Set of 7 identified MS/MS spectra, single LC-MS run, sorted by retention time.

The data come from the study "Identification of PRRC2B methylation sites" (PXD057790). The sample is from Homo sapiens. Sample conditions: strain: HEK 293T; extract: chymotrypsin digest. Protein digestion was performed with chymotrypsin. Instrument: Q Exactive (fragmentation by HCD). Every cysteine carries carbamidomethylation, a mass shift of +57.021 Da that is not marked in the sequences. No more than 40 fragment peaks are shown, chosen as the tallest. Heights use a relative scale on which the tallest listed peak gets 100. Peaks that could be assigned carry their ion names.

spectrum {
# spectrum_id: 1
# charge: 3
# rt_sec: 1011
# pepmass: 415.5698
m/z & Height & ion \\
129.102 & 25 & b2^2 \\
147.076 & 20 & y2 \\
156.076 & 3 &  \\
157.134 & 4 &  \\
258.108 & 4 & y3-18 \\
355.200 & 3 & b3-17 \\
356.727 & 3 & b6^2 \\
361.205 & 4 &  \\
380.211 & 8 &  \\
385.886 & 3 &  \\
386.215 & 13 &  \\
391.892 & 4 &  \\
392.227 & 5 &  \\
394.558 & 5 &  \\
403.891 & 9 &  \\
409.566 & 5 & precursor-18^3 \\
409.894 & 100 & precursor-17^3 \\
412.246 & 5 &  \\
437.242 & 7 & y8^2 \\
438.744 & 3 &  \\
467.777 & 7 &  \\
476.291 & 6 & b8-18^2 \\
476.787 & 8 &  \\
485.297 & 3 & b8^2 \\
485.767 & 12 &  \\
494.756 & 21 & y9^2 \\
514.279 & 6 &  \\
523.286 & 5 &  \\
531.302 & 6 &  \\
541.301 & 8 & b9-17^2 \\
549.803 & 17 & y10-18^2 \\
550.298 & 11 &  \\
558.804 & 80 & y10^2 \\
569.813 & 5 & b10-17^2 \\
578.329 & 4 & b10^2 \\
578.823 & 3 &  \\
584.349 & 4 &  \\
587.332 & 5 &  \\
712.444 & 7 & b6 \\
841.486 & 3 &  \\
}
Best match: KKDRIAKEEGA (confidence 99%)
Share of listed intensity explained: 70% | Protein's organism: Homo sapiens

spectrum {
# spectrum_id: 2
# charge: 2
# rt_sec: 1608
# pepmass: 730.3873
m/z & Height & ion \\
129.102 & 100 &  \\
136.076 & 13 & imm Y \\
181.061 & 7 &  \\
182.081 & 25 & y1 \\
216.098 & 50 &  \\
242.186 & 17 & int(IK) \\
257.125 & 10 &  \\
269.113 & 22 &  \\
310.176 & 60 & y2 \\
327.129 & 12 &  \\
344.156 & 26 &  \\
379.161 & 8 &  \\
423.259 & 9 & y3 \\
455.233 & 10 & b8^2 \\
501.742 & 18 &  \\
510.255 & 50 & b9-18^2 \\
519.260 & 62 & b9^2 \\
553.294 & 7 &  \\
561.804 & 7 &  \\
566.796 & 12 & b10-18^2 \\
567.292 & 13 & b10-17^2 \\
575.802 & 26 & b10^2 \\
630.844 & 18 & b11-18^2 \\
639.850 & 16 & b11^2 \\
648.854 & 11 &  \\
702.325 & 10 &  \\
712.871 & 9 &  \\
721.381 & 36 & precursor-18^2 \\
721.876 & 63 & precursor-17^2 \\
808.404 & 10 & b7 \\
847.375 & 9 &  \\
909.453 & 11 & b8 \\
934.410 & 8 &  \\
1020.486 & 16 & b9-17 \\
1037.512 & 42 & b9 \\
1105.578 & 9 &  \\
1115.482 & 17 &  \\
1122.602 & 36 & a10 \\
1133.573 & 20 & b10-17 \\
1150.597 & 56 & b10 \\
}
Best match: QGHERSITQIKY (confidence 90%)
Share of listed intensity explained: 64% | Protein's organism: Homo sapiens

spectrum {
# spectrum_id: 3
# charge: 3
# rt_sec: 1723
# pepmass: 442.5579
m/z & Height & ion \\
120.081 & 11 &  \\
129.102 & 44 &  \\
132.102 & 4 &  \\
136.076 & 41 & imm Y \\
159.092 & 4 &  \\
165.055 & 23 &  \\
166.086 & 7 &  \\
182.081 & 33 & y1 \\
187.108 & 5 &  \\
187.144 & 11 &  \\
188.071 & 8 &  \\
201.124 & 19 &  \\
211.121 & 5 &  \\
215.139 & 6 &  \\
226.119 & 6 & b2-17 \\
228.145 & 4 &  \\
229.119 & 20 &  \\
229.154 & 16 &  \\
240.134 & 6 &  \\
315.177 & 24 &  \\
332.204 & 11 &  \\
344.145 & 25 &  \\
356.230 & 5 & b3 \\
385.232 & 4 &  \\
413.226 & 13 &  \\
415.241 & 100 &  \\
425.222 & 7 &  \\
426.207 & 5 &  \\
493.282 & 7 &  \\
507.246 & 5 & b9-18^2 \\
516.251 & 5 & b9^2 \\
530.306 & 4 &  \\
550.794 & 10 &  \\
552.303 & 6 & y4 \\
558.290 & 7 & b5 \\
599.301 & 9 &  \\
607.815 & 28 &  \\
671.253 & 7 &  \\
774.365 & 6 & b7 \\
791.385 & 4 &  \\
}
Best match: KNLSDSEKELY (confidence 99%)
Share of listed intensity explained: 20% | Protein's organism: Homo sapiens

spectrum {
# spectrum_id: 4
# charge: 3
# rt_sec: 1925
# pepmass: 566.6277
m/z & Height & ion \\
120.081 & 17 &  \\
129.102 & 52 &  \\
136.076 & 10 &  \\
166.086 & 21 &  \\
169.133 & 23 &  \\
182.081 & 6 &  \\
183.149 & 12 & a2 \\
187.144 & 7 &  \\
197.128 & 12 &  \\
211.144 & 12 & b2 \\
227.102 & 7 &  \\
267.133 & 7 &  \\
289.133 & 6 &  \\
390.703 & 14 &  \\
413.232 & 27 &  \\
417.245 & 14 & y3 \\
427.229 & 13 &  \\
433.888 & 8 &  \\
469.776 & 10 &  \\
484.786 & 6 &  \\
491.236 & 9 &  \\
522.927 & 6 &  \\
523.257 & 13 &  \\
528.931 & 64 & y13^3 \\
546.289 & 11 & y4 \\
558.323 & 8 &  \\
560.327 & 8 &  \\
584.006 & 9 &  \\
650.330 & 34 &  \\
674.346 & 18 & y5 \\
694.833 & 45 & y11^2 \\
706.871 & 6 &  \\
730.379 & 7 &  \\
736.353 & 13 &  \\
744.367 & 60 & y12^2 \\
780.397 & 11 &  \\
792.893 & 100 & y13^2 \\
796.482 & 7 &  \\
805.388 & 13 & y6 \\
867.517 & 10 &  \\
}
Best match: IPVNRSPEMQEERL (confidence 99%)
Share of listed intensity explained: 47% | Protein's organism: Homo sapiens

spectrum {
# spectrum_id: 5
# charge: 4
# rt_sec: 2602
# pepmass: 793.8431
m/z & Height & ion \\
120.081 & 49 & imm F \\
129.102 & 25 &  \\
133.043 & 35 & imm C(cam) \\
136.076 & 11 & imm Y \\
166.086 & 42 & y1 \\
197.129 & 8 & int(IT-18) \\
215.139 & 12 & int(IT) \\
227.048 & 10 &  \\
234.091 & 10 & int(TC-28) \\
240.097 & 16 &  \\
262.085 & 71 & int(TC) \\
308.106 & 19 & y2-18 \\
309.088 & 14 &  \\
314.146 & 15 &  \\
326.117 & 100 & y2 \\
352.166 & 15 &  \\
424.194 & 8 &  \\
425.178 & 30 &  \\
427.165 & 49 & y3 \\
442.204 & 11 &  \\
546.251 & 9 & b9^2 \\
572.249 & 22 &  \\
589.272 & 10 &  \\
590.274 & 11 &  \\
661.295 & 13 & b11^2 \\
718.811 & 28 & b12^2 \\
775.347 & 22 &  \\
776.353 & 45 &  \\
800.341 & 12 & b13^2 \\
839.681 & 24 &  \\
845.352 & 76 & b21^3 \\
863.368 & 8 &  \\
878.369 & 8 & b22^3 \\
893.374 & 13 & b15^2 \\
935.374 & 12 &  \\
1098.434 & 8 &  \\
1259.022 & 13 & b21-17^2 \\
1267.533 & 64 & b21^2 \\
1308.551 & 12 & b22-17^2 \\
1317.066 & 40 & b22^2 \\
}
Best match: KGIKTCNCETEDYGEKFDENDVITCF (confidence 90%)
Share of listed intensity explained: 69% | Protein's organism: Homo sapiens

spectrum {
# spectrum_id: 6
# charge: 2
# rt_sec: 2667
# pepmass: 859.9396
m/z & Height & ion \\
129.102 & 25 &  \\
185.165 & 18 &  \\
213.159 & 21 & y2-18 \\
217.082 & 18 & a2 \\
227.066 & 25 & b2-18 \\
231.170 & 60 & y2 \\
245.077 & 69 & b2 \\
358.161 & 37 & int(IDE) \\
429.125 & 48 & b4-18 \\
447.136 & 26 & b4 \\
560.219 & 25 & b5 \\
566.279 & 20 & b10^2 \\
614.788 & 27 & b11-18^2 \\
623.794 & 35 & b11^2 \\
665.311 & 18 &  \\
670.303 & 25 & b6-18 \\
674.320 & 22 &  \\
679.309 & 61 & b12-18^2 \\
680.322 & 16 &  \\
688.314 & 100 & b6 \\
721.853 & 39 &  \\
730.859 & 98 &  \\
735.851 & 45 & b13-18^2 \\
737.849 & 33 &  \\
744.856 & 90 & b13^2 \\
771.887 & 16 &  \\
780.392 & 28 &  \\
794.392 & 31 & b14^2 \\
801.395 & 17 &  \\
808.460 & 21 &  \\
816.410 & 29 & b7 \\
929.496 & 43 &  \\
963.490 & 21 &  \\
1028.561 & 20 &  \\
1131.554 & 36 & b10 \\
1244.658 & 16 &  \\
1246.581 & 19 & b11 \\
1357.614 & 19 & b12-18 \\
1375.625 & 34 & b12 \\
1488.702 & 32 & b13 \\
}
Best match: EDSDLKKSDIDEIVL (confidence 99%)
Share of listed intensity explained: 67% | Protein's organism: Homo sapiens

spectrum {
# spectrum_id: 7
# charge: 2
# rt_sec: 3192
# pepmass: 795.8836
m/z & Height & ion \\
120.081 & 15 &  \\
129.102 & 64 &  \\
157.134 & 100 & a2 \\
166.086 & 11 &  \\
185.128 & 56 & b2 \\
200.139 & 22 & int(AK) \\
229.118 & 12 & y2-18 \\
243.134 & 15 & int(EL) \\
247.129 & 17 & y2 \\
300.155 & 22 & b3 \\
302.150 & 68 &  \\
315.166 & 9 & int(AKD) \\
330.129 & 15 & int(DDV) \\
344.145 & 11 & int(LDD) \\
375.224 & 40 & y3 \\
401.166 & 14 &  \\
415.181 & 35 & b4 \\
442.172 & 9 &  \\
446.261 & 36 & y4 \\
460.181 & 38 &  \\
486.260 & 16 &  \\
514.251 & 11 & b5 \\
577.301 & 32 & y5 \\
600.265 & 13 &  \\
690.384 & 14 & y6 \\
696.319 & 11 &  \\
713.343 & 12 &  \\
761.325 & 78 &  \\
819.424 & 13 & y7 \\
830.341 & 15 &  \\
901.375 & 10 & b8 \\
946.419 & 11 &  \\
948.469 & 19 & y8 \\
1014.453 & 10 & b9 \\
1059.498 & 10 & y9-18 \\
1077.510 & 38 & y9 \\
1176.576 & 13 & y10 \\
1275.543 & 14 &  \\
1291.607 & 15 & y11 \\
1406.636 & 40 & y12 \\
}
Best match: ALDDVEEELMAKDL (confidence 99%)
Share of listed intensity explained: 61% | Protein's organism: Homo sapiens